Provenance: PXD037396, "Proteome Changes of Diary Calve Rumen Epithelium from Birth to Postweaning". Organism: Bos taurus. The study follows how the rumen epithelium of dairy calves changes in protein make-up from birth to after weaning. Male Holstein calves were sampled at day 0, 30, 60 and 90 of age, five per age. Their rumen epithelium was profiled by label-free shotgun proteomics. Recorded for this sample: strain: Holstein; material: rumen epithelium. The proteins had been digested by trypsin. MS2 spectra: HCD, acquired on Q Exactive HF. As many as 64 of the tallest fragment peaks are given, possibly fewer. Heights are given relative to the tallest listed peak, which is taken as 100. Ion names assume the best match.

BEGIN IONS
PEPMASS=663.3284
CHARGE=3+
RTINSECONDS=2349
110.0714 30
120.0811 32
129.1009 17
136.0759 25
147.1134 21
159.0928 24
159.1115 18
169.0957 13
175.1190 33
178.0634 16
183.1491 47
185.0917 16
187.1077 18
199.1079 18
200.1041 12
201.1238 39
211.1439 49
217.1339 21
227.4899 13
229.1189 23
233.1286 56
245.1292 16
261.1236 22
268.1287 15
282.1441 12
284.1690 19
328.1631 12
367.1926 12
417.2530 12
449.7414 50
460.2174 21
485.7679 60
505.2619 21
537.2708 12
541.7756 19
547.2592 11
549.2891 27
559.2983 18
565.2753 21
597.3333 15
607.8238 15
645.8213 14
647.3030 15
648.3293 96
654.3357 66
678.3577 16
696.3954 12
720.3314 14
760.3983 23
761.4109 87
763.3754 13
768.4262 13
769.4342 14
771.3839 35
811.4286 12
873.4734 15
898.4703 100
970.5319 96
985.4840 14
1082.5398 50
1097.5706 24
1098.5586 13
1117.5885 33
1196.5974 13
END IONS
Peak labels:
m/z 110.07: immonium H
m/z 120.08: immonium F
m/z 129.10: y1-H2O+
m/z 136.08: immonium Y
m/z 147.11: y1+
m/z 159.11: a2+
m/z 169.10: b2-H2O+
m/z 187.11: b2+
m/z 284.17: y2+
m/z 449.74: y8++
m/z 460.22: internal-PTFN
m/z 541.78: y10++
m/z 597.33: y5+
m/z 696.40: y6+
m/z 720.33: internal-PYPTFN
m/z 771.38: y14++
m/z 811.43: y7+
m/z 898.47: y8+
m/z 985.48: y9+
m/z 1082.54: y10+
m/z 1196.60: y11+
Possible identities:
1. VSPYPTFNPSSDVEALHK	99%
Mods: none
Calculated monoisotopic mass: 1986.9687 Da
Share of listed intensity explained: 31%
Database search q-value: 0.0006
Measured neutral mass: 1986.963 Da
Termini: one end was not made by the enzyme
Order taken from the database: V1-S2, P3-Y4, P5-F7, E14-L16